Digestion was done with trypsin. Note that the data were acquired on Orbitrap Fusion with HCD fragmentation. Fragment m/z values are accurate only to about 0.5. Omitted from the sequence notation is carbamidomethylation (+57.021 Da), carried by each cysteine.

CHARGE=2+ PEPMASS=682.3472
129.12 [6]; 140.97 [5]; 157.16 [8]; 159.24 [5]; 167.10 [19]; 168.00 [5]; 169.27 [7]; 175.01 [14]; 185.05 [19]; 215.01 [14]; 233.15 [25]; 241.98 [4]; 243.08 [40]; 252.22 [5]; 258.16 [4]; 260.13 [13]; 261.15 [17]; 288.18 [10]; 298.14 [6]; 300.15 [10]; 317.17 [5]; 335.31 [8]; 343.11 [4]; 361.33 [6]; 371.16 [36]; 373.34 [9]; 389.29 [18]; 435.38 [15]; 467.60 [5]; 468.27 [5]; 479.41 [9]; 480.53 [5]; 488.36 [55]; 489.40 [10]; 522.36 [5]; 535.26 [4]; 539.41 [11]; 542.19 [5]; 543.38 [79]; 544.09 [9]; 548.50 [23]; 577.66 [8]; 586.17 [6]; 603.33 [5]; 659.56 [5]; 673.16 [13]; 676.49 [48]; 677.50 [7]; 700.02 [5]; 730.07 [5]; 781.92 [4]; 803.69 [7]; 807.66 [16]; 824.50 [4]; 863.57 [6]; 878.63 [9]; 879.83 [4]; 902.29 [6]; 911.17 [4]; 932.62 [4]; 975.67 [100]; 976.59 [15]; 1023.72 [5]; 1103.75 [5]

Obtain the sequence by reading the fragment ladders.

For precursor m/z 682.3472 and charge 2+: neutral mass 1362.680 Da.

The y ladder begins at 19.018 (water plus a proton) and is read from the C-terminus:
y2 288.18: +269.16 = a mass that would fit L/I + R
y3 435.38: +147.20 = F
y4 548.50: +113.12 = L/I
y5 676.49: +127.99 = K/Q
y6 807.66: +131.17 = M
y7 878.63: +70.97 = A
y8 975.67: +97.04 = P
y9 1103.75: +128.08 = K/Q
Going from the last y ion to the whole peptide (MH+): 259.94 = a mass that would fit E + M, or F + L/I, or L/I + M(+15.99), or P + Y

With a proton (1.007) as the starting point, the b ladder from the N-terminus reads:
b2 261.15: +260.14 = a mass that would fit E + M, or F + L/I, or L/I + M(+15.99), or P + Y
b3 389.29: +128.14 = K/Q

What the steps support is [260.14 Da](K/Q)PAM(K/Q)LF[269.16 Da]; they leave the rest open. L is written for L/I.

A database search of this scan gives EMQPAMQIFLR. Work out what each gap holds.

EM weighs 260.083, for the gap of 260.14.
LR weighs 269.185, for the gap of 269.16.
Total: 1362.679 Da calculated, 1362.680 Da from the precursor.

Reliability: confident
Identified fragments: 288.18 y2; 435.38 y3; 548.50 y4; 676.49 y5; 807.66 y6; 878.63 y7; 975.67 y8; 488.36 y8(2+); 1103.75 y9; 261.15 b2; 389.29 b3; 157.16 y1-H2O; 659.56 y5-NH3; 243.08 b2-H2O; 371.16 b3-H2O; 468.27 b4-H2O; 539.41 b5-H2O; 233.15 a2; 361.33 a3; 677.50 y5 13C; 976.59 y8 13C